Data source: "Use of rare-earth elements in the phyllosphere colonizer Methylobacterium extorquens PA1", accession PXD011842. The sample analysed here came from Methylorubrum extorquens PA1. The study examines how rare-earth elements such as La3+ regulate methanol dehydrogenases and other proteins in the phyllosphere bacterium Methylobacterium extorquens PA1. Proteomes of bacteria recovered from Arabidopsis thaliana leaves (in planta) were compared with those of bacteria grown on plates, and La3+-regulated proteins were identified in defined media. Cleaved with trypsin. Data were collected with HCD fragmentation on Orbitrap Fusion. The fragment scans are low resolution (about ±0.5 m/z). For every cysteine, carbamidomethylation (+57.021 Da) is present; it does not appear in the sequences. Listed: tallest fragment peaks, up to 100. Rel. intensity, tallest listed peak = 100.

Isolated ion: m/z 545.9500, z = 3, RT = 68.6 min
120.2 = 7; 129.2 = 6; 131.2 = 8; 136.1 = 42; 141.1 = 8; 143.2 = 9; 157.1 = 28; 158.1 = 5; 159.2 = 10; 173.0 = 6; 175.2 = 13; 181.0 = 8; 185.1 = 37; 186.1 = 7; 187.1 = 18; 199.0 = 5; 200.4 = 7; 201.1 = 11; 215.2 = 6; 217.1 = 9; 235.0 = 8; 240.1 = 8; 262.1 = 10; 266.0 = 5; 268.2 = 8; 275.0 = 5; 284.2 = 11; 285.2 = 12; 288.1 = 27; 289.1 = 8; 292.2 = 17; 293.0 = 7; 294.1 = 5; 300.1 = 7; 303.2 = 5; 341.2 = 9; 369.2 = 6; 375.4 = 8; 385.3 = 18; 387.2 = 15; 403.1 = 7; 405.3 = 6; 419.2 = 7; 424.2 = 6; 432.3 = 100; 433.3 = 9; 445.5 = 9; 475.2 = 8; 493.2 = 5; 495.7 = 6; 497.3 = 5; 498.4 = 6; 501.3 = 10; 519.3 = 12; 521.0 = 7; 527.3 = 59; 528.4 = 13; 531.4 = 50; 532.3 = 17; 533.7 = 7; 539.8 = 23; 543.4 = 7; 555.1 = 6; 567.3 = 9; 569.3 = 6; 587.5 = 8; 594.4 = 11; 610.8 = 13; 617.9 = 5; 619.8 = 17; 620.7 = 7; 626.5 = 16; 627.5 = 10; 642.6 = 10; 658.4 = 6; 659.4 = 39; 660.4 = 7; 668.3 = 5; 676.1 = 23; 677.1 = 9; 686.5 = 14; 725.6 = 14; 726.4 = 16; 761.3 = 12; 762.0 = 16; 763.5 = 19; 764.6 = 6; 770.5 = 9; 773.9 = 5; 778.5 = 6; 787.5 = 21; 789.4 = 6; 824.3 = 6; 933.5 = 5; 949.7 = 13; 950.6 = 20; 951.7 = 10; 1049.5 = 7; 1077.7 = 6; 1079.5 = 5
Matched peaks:
432.3 y4
531.4 y5
136.1 Imm-Y
659.4 y6
787.5 y7
950.6 y8
385.3 y7-H2O++
187.1 b2
532.3 y5 M+1
387.2 b4
686.5 b7
725.6 y13++
175.2 y1
262.1 y2
951.7 y8 M+1
159.2 a2
433.3 y4 M+1
770.5 y7-NH3
375.4 y3
1049.5 y9
660.4 y6 M+1
300.1 b3
369.2 b4-H2O
569.3 b6-H2O
933.5 y8-NH3
668.3 b7-H2O
ID: ADLSEAVYQQVGLSR, very strong, 99%
PTMs: none | Elemental formula: C70H114N20O25 | Monoisotopic mass: 1634.8264 Da | Precursor mass error: +1.1 ppm | Share of listed intensity explained: 38% | Backbone bonds with an ion: 12 of 14 | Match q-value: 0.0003 | Organism: Methylorubrum extorquens | Observed mass: 1634.828 Da